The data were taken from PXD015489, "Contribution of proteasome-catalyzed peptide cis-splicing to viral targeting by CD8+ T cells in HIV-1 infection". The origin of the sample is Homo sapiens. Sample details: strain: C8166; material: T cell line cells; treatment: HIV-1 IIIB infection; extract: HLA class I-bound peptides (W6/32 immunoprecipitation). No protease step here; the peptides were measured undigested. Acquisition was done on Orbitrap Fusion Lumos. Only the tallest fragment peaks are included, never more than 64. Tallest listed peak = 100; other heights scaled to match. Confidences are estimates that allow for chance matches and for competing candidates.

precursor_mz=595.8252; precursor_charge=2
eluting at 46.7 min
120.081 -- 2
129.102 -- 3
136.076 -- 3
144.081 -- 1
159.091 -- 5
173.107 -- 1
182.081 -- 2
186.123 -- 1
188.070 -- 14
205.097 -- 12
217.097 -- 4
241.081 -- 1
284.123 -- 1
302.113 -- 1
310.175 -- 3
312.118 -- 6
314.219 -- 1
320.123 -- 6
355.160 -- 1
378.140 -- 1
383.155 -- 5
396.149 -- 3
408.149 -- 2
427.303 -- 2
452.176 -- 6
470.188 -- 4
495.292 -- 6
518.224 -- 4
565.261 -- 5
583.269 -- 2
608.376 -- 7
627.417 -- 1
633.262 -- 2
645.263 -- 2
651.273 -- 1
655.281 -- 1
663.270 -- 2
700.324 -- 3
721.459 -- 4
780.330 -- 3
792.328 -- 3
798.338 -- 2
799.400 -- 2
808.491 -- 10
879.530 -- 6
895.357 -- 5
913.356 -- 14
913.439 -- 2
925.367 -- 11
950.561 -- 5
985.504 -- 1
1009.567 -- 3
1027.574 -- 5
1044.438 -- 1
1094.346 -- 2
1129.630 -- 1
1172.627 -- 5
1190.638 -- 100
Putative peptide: [Gln->pyro-Glu]-QEAASLLGKKY
Reliability: 0.99
Modifications: cyclisation to pyroglutamate on the N-terminus; Chemical formula: C54H87N13O17; Intensity explained: 58%; Bonds covered: 8 of 10; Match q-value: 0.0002; Observed mass: 1189.636 Da
Assignments:
120.081 -- 2 unknown
129.102 -- 3 unknown
136.076 -- 3 Y immonium
144.081 -- 1 unknown
159.091 -- 5 unknown
173.107 -- 1 unknown
182.081 -- 2 y1
186.123 -- 1 unknown
188.070 -- 14 unknown
205.097 -- 12 unknown
217.097 -- 4 unknown
241.081 -- 1 b2
284.123 -- 1 a3
302.113 -- 1 unknown
310.175 -- 3 y2
312.118 -- 6 b3
314.219 -- 1 internal GKK
320.123 -- 6 unknown
355.160 -- 1 a4
378.140 -- 1 unknown
383.155 -- 5 b4
396.149 -- 3 unknown
408.149 -- 2 unknown
427.303 -- 2 internal LGKK
452.176 -- 6 b5-H2O
470.188 -- 4 b5
495.292 -- 6 y4
518.224 -- 4 unknown
565.261 -- 5 b6-H2O
583.269 -- 2 b6
608.376 -- 7 y5
627.417 -- 1 unknown
633.262 -- 2 unknown
645.263 -- 2 unknown
651.273 -- 1 unknown
655.281 -- 1 unknown
663.270 -- 2 unknown
700.324 -- 3 unknown
721.459 -- 4 y6
780.330 -- 3 unknown
792.328 -- 3 unknown
798.338 -- 2 unknown
799.400 -- 2 unknown
808.491 -- 10 y7
879.530 -- 6 y8
895.357 -- 5 unknown
913.356 -- 14 unknown
913.439 -- 2 unknown
925.367 -- 11 unknown
950.561 -- 5 y9
985.504 -- 1 unknown
1009.567 -- 3 b10
1027.574 -- 5 unknown
1044.438 -- 1 unknown
1094.346 -- 2 unknown
1129.630 -- 1 unknown
1172.627 -- 5 unknown
1190.638 -- 100 parent